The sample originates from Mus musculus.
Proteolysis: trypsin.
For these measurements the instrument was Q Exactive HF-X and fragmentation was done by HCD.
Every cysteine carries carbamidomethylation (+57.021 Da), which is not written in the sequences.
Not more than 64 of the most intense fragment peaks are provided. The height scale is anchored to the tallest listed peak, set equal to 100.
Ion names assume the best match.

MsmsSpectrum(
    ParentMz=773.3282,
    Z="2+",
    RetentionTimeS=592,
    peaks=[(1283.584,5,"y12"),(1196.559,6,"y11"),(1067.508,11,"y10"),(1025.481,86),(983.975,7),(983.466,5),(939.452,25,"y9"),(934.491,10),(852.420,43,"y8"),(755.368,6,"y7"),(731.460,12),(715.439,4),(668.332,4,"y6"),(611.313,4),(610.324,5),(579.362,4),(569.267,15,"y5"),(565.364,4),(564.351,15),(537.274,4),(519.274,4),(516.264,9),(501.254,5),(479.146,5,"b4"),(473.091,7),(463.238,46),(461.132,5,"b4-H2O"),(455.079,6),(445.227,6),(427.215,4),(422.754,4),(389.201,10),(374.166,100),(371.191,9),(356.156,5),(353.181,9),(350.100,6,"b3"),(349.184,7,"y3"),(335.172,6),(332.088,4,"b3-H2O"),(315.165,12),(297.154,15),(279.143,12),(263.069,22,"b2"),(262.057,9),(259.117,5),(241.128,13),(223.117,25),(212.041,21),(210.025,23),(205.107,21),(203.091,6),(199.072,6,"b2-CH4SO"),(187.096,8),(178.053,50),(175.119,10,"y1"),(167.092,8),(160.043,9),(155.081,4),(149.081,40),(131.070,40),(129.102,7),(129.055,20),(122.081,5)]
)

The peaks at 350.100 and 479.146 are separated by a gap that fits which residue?
A difference of 129.046 is observed; it matches glutamate (E), residue mass 129.043.

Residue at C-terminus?
Arginine, i.e. R.

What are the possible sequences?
{"M[Oxidation]DSEQSPSVGYSSR": "high"}

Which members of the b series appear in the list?
b2, b3 and b4.

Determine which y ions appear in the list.
y1, y3, y5, y6, y7, y8, y9, y10, y11 and y12.

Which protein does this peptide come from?
Endoribonuclease Dicer (Dicer1, Q8R418), residues 1275 to 1288.

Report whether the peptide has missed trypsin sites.
No, none.